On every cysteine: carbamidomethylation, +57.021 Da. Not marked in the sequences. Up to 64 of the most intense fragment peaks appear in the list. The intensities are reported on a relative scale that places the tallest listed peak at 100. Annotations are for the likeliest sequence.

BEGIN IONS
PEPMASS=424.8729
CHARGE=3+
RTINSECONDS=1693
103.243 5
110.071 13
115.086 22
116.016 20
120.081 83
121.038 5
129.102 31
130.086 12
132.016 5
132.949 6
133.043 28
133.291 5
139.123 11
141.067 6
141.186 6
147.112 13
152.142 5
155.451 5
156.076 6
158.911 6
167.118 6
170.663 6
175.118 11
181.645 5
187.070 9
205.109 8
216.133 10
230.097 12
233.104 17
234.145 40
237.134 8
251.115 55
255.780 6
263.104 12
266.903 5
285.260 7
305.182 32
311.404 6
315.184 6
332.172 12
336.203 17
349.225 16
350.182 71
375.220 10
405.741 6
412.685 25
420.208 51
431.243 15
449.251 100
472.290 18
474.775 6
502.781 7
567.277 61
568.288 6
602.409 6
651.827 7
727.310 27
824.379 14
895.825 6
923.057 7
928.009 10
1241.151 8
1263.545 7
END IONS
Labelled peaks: 147.112 is y1 +K; 234.145 is y2 +S; 305.182 is y3 +A; 420.208 is y4 +D; 567.277 is y5 +F; 727.310 is y6 +C; 412.685 is y7++ +P; 251.115 is b2 +[+42.0106]-AH; 350.182 is b3 +V; 449.251 is b4 +V; 129.102 is y1-H2O; 130.086 is y1-NH3; 216.133 is y2-H2O; 233.104 is b2-H2O; 332.172 is b3-H2O; 431.243 is b4-H2O; 187.070 is int DA; 237.134 is int HV; 263.104 is int FD; 336.203 is int HVV; 110.071 is imm H; 120.081 is imm F; 133.043 is imm C(cam)
Peptide call: [+42.0106]-AHVVPCFDASK, probability 99%
Modifications: acetylation on the N-terminus
Chemical formula: C56H85N15O17S
Theoretical neutral mass: 1271.5969 Da
Precursor error: +0.0 ppm
Matched intensity: 70%
Bond coverage: 9 of 10
From protein: Filamin-A (FLNA, P21333)
Observed mass: 1271.597 Da

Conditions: The sample analysed here came from Homo sapiens. The sample was digested using trypsin. Ions fragmented via HCD.